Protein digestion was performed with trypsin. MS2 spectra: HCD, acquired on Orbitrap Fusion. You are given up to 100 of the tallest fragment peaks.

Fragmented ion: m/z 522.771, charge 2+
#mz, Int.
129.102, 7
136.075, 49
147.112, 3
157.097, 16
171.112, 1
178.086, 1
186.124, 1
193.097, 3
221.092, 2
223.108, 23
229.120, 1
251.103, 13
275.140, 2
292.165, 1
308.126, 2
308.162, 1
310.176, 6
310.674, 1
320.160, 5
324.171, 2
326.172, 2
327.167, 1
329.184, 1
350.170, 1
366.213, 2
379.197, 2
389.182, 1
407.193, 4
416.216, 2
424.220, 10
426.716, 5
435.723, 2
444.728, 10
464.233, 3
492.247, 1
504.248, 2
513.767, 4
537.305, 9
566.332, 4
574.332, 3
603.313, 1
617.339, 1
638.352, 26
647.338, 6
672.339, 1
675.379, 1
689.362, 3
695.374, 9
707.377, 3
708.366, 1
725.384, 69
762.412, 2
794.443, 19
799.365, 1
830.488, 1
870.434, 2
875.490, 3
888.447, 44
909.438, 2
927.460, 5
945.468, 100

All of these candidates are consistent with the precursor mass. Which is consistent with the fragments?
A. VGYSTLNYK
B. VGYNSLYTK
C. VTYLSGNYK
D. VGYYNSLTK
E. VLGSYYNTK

A, VGYSTLNYK.

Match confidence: very high, 99%
Fragment assignments:
mz,ion
945.47,y8
725.38,y6
136.08,Imm-Y
888.45,y7
638.35,y5
223.11,internal YS-CO
157.10,b2
251.10,internal YS
444.73,y7^2
424.22,y3
537.31,y4
129.10,a2
310.18,y2
320.16,b3
927.46,y8-H2O
407.19,b4
513.77,precursor-H2O^2
193.10,internal GY-CO
147.11,y1
707.38,y6-H2O
464.23,y8-H2O^2
435.72,y7-H2O^2
221.09,internal GY
416.22,internal STLN
870.43,y7-H2O
379.20,a4
308.13,internal GYS
292.17,a3
310.67,y5-H2O^2
329.18,internal TLN
389.18,b4-H2O
492.25,internal TLNY
603.31,b6-H2O